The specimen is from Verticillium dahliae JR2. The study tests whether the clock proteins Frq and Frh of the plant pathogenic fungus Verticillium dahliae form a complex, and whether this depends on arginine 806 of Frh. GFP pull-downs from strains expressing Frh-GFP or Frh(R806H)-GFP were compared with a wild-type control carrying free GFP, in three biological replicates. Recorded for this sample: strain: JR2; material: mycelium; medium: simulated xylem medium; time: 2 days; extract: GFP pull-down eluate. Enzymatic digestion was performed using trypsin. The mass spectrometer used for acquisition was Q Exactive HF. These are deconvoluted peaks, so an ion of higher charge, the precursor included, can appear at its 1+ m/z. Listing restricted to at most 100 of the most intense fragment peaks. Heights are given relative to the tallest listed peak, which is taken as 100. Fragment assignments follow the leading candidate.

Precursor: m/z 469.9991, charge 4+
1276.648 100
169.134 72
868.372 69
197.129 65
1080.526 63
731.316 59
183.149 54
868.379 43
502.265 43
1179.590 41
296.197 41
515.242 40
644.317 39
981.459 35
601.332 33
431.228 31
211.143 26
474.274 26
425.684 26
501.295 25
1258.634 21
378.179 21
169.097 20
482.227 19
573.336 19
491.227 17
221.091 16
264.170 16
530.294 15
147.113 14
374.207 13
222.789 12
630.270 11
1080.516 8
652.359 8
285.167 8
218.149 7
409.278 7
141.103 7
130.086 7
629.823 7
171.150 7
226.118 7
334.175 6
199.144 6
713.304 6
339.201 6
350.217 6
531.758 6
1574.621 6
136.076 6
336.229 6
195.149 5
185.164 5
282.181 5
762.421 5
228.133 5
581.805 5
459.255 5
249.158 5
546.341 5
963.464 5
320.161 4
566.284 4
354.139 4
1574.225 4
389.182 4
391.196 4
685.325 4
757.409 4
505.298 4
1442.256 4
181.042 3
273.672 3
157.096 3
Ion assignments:
147.113	y1 +K
218.149	y2 +A
378.179	y3 +C[+57.0215]
515.242	y4 +H
630.270	y5 +D
731.316	y6 +T
868.372	y7 +H
981.459	y8 +L
491.227	y8++
1080.526	y9 +V
1179.590	y10 +V
1276.648	y11 +P
169.097	b2 +AP
282.181	b3 +I
502.265	b5 +YG
601.332	b6 +V
130.086	y1-NH3
713.304	y6-H2O
425.684	y7-H2O++
482.227	y8-H2O++
531.758	y9-H2O++
1258.634	y11-H2O
629.823	y11-H2O++
264.170	b3-H2O
141.103	a2
474.274	a5
573.336	a6
157.096	int GV
169.134	int VP-CO
171.150	int VV-CO
183.149	int PI-CO
197.129	int VP
199.144	int VV
211.143	int PI
221.091	int YG
296.197	int VPV
320.161	int YGV
334.175	int IYG
350.217	int VLH
354.139	int HTD
374.207	int PIY
409.278	int PVVL
431.228	int PIYG
530.294	int PIYGV
546.341	int PVVLH
136.076	Imm-Y
Best match: APIYGVPVVLHTDHC[+57.0215]AK
Estimated confidence: 99%
Could also be: nothing close
PTMs: carbamidomethylation on C15
Formula: C85H133N23O23S
Precursor error: +0.4 ppm
Matched intensity: 82%
Bonds covered: 14 of 16
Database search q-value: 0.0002
Source protein: Fructose-bisphosphate aldolase (BJF96_g46, A0A2J8D910)
Position in protein: 100-116
Organism: Verticillium dahliae
Residues the ladder does not order: A1-P2, Y4-G5